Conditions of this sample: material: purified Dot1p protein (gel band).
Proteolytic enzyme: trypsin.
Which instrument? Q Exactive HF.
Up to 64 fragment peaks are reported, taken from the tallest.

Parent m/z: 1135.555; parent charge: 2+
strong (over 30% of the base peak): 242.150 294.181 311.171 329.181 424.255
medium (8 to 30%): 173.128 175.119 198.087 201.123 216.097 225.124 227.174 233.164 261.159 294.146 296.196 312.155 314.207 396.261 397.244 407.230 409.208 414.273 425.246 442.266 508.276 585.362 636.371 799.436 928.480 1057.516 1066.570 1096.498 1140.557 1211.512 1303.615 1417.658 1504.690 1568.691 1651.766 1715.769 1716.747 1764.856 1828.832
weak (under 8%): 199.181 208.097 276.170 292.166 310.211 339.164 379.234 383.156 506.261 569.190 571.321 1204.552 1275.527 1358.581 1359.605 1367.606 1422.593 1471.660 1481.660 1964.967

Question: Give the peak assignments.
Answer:
y2	294.181
y3	409.208
y4	508.276
y5	636.371
y6	799.436
y7	928.480
y8	1057.516
y9	1204.552
y10	1367.606
y11	1481.660
y12	1568.691
y13	1715.769
y14	1828.832
b2	242.150
b3	329.181
b4	442.266
b9	1066.570
b12	1471.660
y2-18	276.170
y9-64	1140.557
y10-64	1303.615
y11-64	1417.658
y12-64	1504.690
y13-64	1651.766
y14-64	1764.856
y16-64	1964.967
b2-17	225.124
b3-18	311.171
b3-17	312.155
b4-18	424.255
b4-17	425.246
a4	414.273
SI-28 internal	173.128
QS-18 internal	198.087
IL-28 internal	199.181
SI internal	201.123
QS internal	216.097
IL internal	227.174
LF-28 internal	233.164
LF internal	261.159
YK internal	292.166
SIL-18 internal	296.196
SIL internal	314.207
YKVD internal	506.261
YM(+15.99)EE internal	569.190

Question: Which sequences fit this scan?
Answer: LQSILFSNYM(+15.99)EEYKVDFK
Certainty: confident